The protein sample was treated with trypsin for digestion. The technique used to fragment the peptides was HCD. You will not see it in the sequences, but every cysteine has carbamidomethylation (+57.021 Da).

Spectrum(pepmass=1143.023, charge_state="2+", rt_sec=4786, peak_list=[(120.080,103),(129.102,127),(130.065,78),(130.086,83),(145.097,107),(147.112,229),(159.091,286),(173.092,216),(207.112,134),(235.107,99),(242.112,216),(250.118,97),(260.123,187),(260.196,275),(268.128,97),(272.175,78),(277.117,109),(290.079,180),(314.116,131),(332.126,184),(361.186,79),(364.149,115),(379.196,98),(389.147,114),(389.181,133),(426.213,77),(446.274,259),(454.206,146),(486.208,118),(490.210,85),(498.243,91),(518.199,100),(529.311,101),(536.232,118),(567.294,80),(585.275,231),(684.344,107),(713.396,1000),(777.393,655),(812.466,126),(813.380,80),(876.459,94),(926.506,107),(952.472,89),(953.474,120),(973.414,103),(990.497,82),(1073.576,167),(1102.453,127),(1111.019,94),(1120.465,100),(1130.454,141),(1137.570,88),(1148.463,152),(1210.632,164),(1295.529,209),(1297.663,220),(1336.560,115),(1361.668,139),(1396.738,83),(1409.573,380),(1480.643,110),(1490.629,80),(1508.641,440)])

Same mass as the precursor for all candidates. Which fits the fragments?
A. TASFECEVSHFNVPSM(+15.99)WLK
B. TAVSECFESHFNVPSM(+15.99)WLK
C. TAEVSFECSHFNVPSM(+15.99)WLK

Result: A, TASFECEVSHFNVPSM(+15.99)WLK. Matching b and y ions: 15 for A, 13 for B and 13 for C.

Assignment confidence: 99%
Labelled peaks: 147.112: y(1), 260.196: y(2), 446.274: y(3), 777.393: y(6), 876.459: y(7), 990.497: y(8), 1137.570: y(9), 1361.668: y(11), 173.092: b(2), 260.123: b(3), 536.232: b(5), 1148.463: b(10), 1295.529: b(11), 1409.573: b(12), 1508.641: b(13), 129.102: y(1)-H2O, 130.086: y(1)-NH3, 529.311: y(4)-CH4SO, 713.396: y(6)-CH4SO, 812.466: y(7)-CH4SO, 926.506: y(8)-CH4SO, 1073.576: y(9)-CH4SO, 1210.632: y(10)-CH4SO, 1297.663: y(11)-CH4SO, 1396.738: y(12)-CH4SO, 242.112: b(3)-H2O, 389.181: b(4)-H2O, 1130.454: b(10)-H2O, 1490.629: b(13)-H2O, 145.097: a(2), 1120.465: a(10), 1480.643: a(13), 1111.019: p-CH4SO++, 207.112: internal SF-CO, 235.107: internal SF, 277.117: internal FE, 290.079: internal EC, 314.116: internal PSM(+15.99)-H2O, 332.126: internal PSM(+15.99), 361.186: internal FNV, 364.149: internal SFE, 389.147: internal CEV, 486.208: internal SHFN, 498.243: internal HFNV, 120.080: F immonium, 159.091: W immonium